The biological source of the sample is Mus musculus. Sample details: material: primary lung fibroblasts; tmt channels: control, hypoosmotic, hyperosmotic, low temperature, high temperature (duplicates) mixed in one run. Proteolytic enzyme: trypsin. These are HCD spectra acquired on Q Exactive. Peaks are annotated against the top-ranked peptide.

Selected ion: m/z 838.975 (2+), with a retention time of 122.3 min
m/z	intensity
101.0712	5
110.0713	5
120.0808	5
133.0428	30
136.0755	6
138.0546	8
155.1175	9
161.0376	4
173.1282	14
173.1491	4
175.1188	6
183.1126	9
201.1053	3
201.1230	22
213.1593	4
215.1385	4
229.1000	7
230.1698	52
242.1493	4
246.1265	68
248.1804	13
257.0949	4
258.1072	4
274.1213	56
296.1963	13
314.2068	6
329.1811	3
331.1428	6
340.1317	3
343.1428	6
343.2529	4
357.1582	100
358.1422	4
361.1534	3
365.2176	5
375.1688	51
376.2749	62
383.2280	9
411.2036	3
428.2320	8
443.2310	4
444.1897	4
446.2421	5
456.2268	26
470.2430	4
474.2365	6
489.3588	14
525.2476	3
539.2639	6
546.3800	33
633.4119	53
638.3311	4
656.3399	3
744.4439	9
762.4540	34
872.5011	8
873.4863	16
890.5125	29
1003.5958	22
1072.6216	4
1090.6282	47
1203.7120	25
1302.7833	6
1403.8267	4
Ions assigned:
  376.27 y1+
  489.36 y2+
  546.38 y3+
  633.41 y4+
  762.45 y5+
  890.51 y6+
  1003.60 y7+
  1090.63 y8+
  1203.71 y9+
  1302.78 y10+
  1403.83 y11+
  274.12 b2+
  375.17 b3+
  474.24 b4+
  744.44 y5-H2O+
  872.50 y6-H2O+
  873.49 y6-NH3+
  1072.62 y8-H2O+
  357.16 b3-H2O+
  456.23 b4-H2O+
  656.34 b6-H2O+
  133.04 a1+
  246.13 a2+
  446.24 a4+
  173.13 internal TV-CO
  183.11 internal TV-H2O
  201.12 internal TV
  213.16 internal VL
  215.14 internal LT
  242.15 internal LQ
  258.11 internal QE
  296.20 internal LTV-H2O
  314.21 internal LTV
  329.18 internal SLQ
  101.07 imm. Q
  230.17 cleaved tag
Sequence: C[Carbamidomethyl]LTVLSLQESGLK[TMT6plex]
Reliability: 99%
PTMs: carbamidomethylation on C1 and a TMT 6/10/11-plex tag on K13
Elemental formula: C70[13C]4H130N17[15N]O23S
Calculated mass: 1675.9381 Da
Intensity explained: 85%
Bonds covered: 11 of 12
Protein: Filamin-B (Flnb, Q80X90)
Protein positions: 2289-2301
Taxon: Mus musculus
Stretches of unproven order: C1-L2